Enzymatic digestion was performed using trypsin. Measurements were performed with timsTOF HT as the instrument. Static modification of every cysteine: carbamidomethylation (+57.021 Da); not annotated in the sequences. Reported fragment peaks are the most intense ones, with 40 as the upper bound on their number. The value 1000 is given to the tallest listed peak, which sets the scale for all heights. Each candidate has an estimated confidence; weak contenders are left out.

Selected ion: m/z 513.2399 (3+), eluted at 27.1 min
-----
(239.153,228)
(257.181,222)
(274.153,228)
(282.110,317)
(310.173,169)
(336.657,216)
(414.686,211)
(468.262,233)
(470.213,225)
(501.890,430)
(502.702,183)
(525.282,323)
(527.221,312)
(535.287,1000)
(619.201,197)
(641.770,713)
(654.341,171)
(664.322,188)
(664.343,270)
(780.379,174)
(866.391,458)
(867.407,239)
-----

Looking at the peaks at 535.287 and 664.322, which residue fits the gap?
Here the gap is 129.035, a match for glutamate (E) with its residue mass of 129.043.

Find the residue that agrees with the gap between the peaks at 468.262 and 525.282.
The spacing comes out at 57.020. That corresponds to glycine (G), residue mass 57.021.

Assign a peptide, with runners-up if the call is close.
VRPN[Deamidated]GM[Oxidation]SDEPQYK (95%)

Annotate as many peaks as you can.
239.15: b(2)-NH3, 310.17: y(2), 336.66: b(6)(2+), 468.26: b(4), 525.28: b(5), 527.22: y(9)-NH3(2+), 535.29: y(4), 619.20: internal-PN[Deamidated]GM[Oxidation]SD, 641.77: y(11)(2+), 664.32: y(5), 866.39: y(7)